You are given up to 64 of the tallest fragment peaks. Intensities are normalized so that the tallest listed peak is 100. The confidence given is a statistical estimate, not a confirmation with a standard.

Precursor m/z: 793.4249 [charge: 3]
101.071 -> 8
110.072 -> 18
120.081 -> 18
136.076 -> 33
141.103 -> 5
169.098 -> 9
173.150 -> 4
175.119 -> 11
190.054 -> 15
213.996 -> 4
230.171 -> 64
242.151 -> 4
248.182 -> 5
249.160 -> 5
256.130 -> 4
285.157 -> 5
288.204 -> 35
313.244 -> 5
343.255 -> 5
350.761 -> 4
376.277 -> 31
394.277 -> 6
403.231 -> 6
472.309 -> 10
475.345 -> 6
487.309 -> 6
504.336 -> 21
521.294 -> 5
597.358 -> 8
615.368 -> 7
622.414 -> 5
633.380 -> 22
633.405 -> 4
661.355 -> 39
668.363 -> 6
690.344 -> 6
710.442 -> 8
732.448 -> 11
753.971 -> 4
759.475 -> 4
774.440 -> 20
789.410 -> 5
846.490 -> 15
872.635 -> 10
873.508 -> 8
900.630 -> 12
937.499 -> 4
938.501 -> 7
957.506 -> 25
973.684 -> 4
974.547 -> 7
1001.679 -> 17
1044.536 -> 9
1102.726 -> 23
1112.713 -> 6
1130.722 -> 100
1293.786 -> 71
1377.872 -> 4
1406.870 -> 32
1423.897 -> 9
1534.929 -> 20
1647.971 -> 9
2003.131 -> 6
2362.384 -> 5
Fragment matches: [(136.076, "imm. Y"), (175.119, "y1"), (190.054, "b1"), (230.171, "cleaved tag"), (256.130, "internal-SPA"), (285.157, "internal-IGN"), (288.204, "y2"), (403.231, "y3"), (597.358, "b3-CH4SO"), (661.355, "b3"), (690.344, "y6"), (710.442, "b4-CH4SO"), (774.440, "b4"), (789.410, "y7"), (873.508, "b5-CH4SO"), (937.499, "b5"), (957.506, "y9"), (1044.536, "y10")]
Hits:
- [Acetyl]-M[Oxidation]NK[TMT6plex]LYIGNLSPAVTADDLR (99%)
PTMs: acetylation on the N-terminus, oxidation on M1 and a TMT 6/10/11-plex tag on K3
Molecular formula: C101[13C]4H173N26[15N]O33S
Monoisotopic mass: 2377.2514 Da
Intensity explained: 34%
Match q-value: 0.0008
From protein: Insulin-like growth factor 2 mRNA-binding protein 2 (IGF2BP2, Q9Y6M1)
Observed mass: 2377.253 Da
Order not shown by the fragments: N2-K3, I6-L9, P11-A12, T14-D16

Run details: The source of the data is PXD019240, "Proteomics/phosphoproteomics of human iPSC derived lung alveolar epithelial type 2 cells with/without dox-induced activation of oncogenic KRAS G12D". The biological material was derived from Homo sapiens. The sample was digested using trypsin. For these measurements the instrument was Q Exactive HF-X. Note that fragments of known charge are reported as if singly charged.